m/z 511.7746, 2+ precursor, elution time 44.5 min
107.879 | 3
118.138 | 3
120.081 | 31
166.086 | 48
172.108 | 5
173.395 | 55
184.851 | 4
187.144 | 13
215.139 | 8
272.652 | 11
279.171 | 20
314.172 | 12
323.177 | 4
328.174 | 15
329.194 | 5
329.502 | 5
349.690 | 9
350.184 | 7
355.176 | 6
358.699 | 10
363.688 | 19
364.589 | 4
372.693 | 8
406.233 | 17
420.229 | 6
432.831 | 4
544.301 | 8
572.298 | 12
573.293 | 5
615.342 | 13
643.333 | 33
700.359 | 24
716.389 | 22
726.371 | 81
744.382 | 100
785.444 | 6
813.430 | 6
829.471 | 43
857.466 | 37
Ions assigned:
y1 166.086
y2 279.171
b3 328.174
b5 572.298
b6 643.333
b7 744.382
b7^2 372.693
b8 857.466
b7-H2O 726.371
b7-H2O^2 363.688
b8-H2O^2 420.229
a5 544.301
a6 615.342
a7 716.389
a8 829.471
int. TL-CO 187.144
int. TL 215.139
imm F 120.081
Rank 1: GRNPFATLF
P(correct): 99%
Calculated mass: 1021.5345 Da
Error: +0.1 ppm
Matched intensity: 72%
Cleavages seen: 5 of 8
Protein: Glycosyltransferase RgtA/B/C/D-like domain-containing protein (FEAC_29130, A0A0D8FQC8)
Measured neutral mass: 1021.535 Da
Termini: one end was not made by the enzyme
Order not fixed by the main ion series: G1-N3, P4-F5

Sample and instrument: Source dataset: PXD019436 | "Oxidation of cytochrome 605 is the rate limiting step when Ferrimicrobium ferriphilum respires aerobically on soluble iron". The biological source of the sample is Ferrimicrobium acidiphilum DSM 19497. Conditions of this sample: run type: fraction series; strain: DSM 19497; material: cells; fraction: basic reverse phase fraction 02. The peptides result from digestion with trypsin. MS instrument: Orbitrap Fusion | fragmentation: HCD.